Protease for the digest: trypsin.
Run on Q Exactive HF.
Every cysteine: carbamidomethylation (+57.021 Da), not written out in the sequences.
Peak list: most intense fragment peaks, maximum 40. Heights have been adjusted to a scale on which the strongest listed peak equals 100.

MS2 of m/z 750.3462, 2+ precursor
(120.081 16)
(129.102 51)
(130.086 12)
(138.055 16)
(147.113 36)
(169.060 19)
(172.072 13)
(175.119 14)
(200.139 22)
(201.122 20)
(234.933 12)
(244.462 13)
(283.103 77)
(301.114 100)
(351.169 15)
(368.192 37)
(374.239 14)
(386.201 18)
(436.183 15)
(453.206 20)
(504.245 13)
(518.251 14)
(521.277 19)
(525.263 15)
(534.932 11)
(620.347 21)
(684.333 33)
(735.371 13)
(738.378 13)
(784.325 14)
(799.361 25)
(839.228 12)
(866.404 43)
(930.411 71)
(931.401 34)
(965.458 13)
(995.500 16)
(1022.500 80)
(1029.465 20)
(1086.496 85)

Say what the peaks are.
147.113 [y1 +K]; 374.239 [y3 +NI]; 521.277 [y4 +M[Oxidation]]; 684.333 [y5 +Y]; 799.361 [y6 +D]; 930.411 [y7 +M]; 1029.465 [y8 +V]; 1086.496 [y9 +G]; 301.114 [b3 +EGN]; 129.102 [y1-H2O]; 130.086 [y1-NH3]; 504.245 [y4-NH3]; 735.371 [y6-CH4SO]; 866.404 [y7-CH4SO]; 1022.500 [y9-CH4SO]; 169.060 [b2-H2O]; 283.103 [b3-H2O]; 453.206 [b5-H2O]; 172.072 [int(GN)]

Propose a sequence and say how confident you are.
EGNIGVMDYM[Oxidation]NIK (confidence 99%)